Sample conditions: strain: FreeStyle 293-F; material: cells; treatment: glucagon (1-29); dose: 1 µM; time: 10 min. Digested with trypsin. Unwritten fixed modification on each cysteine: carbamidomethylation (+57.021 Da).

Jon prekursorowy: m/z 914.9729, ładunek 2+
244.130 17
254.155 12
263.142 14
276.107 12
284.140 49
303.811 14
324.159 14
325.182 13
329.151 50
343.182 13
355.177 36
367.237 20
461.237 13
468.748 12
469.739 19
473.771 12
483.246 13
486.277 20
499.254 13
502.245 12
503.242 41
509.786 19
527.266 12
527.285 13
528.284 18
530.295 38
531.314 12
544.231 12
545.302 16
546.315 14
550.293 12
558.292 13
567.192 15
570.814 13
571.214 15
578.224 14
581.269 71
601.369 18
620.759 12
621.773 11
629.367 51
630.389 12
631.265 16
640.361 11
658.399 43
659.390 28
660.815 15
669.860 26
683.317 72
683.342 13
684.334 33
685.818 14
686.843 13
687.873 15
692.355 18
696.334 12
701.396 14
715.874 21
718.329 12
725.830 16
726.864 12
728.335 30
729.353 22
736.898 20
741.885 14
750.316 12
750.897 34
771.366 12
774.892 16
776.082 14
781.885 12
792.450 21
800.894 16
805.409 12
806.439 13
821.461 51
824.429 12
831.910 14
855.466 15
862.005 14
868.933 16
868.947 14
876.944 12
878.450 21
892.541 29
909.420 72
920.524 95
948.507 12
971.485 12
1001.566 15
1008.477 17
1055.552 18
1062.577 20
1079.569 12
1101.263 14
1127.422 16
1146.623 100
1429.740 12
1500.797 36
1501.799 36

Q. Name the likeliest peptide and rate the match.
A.
* KYPGVIYVPEPWAFY [very strong, 99%]

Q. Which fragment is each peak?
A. b10+ (1146.623) | b8+ (920.524) | y5+ (683.317) | y7+ (909.420) | PEPWA internal (581.269) | b7+ (821.461) | PGVIYV internal (629.367) | y2+ (329.151) | b6+ (658.399) | PGVIY internal (530.295) | b13+ isotope (1501.799) | b13+ (1500.797) | PWA internal (355.177) | b13++ (750.897) | PEPWAF internal (728.335) | PGVI internal (367.237) | b5-NH3+ (528.284) | y8+ (1008.477) | b5+ (545.302) | b13-H2O++ (741.885) | PWAF internal (502.245) | b14++ (824.429) | b12+ (1429.740)

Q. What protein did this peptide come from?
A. Ceroid-lipofuscinosis neuronal protein 6 (CLN6, Q9NWW5), residues 289 to 303.

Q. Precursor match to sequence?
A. theoretical_mz=914.9691; error=+4.2 ppm.

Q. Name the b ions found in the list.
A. b5, b6, b7, b8, b10, b12, b13 and b14.

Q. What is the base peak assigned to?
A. mz=1146.623; ion=b10+; description=the first 10 residues (KYPGVIYVPE), charge 1+